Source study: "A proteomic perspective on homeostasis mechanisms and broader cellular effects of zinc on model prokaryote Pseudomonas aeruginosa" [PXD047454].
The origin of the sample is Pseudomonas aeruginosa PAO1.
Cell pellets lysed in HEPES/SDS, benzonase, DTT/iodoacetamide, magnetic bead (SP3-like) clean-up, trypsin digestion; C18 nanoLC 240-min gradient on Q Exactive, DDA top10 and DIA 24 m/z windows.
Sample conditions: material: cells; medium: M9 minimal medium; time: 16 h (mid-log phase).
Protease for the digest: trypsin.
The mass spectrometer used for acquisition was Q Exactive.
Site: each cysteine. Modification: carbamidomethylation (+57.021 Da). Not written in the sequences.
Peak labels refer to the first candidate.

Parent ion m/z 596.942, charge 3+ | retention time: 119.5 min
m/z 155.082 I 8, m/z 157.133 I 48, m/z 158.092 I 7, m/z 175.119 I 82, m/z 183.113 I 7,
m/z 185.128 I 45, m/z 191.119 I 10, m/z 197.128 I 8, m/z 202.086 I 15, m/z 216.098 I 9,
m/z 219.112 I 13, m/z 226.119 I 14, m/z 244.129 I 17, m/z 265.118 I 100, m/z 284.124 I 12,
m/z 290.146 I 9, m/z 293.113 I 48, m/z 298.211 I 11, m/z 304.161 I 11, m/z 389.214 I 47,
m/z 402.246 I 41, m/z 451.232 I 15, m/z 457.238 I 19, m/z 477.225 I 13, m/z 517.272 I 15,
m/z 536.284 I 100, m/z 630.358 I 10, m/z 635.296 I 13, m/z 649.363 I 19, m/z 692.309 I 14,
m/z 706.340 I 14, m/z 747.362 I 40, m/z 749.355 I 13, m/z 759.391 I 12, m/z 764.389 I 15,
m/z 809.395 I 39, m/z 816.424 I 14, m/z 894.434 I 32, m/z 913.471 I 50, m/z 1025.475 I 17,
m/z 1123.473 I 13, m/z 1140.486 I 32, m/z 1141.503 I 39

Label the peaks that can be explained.
a2 = 265.118, y4 = 536.284, y1 = 175.119, b2 = 293.113, y3 = 389.214, y6 = 809.395, y9 = 1140.486, y5 = 649.363, internal DK = 244.129, y8 = 1025.475, y11(2+) = 692.309, y9-NH3 = 1123.473, y2 = 290.146, y1-NH3 = 158.092

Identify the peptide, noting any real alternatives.
YEIDKDTDCLFVDR
Certainty: 0.99
Not ruled out: none
Apparently also in the isolation window: AIQEAFSQPGELDINR [z=3] - b2 = 185.128, y3 = 402.246, y4 = 517.272, y5 = 630.358, b7 = 747.362, y7 = 816.424, y8 = 913.471